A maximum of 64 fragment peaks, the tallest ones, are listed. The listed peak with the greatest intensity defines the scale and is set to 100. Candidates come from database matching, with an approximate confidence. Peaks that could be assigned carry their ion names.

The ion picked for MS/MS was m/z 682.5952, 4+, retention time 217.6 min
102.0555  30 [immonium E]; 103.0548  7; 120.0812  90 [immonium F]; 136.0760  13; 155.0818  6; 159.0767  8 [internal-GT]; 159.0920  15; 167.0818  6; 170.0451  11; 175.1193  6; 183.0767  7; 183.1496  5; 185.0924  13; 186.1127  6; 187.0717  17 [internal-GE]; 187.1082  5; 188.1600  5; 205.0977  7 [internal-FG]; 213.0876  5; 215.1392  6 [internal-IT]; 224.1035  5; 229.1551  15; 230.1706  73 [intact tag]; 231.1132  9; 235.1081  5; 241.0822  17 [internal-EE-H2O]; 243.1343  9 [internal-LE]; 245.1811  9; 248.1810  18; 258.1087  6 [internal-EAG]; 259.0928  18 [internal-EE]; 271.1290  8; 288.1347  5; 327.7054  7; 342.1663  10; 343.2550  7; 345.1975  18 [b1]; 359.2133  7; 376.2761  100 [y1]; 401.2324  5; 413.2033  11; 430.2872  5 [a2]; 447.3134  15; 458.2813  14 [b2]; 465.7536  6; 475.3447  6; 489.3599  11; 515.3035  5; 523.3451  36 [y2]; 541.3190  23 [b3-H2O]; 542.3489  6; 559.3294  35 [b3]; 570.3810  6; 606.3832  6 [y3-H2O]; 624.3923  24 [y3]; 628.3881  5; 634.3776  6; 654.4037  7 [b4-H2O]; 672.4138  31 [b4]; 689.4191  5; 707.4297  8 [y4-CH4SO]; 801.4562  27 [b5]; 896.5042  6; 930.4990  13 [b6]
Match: [+229.1629]-DITLEEAGEFGTTDFTM[+15.9949]TFK[+229.1629]
ID confidence: 0.90
Elemental formula: C116[13C]8H189N23[15N]2O41S; Mass error: +4.2 ppm; Bond coverage: 9 of 19; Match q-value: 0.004; Measured neutral mass: 2726.352 Da; Cleavage: one end was not made by the enzyme

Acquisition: Sampled organism(s): Emiliania huxleyi. Proteins were cut into peptides with trypsin. Fragmentation was carried out by HCD, with Q Exactive HF as the instrument.